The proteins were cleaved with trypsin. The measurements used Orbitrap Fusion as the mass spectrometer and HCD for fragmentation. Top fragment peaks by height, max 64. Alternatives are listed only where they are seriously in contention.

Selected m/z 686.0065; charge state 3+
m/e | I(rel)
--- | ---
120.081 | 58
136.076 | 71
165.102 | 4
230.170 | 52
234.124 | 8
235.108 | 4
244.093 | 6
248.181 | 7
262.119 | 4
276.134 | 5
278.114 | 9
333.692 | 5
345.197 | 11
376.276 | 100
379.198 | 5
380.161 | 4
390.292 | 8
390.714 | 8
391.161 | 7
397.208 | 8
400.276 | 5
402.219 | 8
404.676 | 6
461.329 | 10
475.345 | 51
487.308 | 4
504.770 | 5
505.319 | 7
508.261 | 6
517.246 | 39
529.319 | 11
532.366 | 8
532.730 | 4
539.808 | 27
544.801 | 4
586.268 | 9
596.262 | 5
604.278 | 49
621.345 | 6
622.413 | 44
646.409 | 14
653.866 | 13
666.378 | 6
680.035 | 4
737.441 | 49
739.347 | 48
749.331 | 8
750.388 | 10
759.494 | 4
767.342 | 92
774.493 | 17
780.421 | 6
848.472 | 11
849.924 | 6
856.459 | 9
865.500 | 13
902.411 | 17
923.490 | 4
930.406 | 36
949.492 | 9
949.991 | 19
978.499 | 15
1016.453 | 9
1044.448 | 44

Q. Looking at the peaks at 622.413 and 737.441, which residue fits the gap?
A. A gap of 115.028 fits aspartate (D), residue mass 115.027.

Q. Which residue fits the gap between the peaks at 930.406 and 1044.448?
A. The difference is 114.042, which corresponds to asparagine (N), residue mass 114.043.

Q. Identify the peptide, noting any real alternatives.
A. [+229.1629]-GDDSYYNFQDFVK[+229.1629]
Est. probability: 99%

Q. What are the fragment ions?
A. 376.276: y(1) +K[+229.1629] | 475.345: y(2) +V | 622.413: y(3) +F | 737.441: y(4) +D | 865.500: y(5) +Q | 402.219: b(2) +[+229.1629]-GD | 517.246: b(3) +D | 604.278: b(4) +S | 767.342: b(5) +Y | 930.406: b(6) +Y | 1044.448: b(7) +N | 848.472: y(5)-NH3 | 586.268: b(4)-H2O | 749.331: b(5)-H2O | 739.347: a(5) | 902.411: a(6) | 1016.453: a(7) | 234.124: internal NF-CO | 244.093: internal QD | 262.119: internal NF | 276.134: internal FQ | 278.114: internal YN | 391.161: internal FQD | 120.081: Imm-F | 136.076: Imm-Y | 230.170: tag ion

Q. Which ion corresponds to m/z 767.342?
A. The m/z 767.342 peak is b(5), meaning the first 5 residues (GDDSY), charge 1+.

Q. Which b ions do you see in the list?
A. b2, b3, b4, b5, b6 and b7.